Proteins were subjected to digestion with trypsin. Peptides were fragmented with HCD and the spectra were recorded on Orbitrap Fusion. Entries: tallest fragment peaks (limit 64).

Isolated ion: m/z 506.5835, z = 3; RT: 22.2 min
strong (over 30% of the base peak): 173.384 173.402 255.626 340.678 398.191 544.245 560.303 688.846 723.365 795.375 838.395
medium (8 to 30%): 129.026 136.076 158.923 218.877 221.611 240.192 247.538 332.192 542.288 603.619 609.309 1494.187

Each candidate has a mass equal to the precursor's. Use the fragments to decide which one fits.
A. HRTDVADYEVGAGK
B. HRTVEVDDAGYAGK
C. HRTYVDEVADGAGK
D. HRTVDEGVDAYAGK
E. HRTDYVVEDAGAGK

Option A. The number of matched b and y ions is 10 for A, 0 for B, 1 for C, 4 for D and 2 for E.

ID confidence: secure, 99%
Marked peaks: y4 (332.192), y6 +EV (560.303), y7 +Y (723.365), y8 +D (838.395), b4^2 (255.626), b5 +V (609.309), b6^2 +A (340.678), b7 +D (795.375), b7^2 (398.191), b9^2 +YE (544.245), y6-H2O (542.288), Y immonium (136.076)